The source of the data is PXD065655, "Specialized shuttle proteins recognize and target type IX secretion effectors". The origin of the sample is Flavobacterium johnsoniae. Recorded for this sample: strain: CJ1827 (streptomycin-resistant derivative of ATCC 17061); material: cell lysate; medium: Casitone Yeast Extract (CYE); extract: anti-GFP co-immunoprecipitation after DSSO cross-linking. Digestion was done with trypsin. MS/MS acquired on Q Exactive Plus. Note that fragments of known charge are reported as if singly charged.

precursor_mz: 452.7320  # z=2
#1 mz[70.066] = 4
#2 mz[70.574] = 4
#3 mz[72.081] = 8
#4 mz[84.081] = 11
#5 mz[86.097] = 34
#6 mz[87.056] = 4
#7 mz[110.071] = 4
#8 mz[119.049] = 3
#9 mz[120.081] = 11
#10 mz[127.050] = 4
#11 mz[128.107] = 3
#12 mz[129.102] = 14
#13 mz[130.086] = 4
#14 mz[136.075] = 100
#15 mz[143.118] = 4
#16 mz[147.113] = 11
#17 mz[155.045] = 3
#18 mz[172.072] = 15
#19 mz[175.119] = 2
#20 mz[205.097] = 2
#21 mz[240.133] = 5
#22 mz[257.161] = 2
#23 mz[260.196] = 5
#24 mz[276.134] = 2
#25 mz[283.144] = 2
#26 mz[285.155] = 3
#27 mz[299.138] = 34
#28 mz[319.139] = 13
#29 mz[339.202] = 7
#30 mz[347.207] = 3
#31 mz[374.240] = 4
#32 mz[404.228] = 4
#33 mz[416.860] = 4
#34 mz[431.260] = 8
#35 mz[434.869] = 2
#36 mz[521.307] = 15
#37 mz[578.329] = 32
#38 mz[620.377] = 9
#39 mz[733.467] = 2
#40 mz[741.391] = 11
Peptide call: YYFGNIK
Estimated confidence: very strong, 99%
Molecular formula: C45H61N9O11; Precursor mass error: +0.4 ppm; Explained intensity: 77%; Backbone bonds with an ion: 6 of 6; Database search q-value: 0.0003
Fragment assignments: {"imm Y": 136.08, "imm L/I": 86.10, "a(2)": 299.14, "y(5)": 578.33, "internal-GN": 172.07, "y(1)-H2O": 129.10, "internal-FGN": 319.14, "imm F": 120.08, "y(1)": 147.11, "y(6)": 741.39, "imm K-NH3": 84.08, "y(4)": 431.26, "y(2)": 260.20, "y(1)-NH3": 130.09, "y(3)": 374.24, "imm N": 87.06, "internal-GNI": 285.16, "internal-FG": 205.10}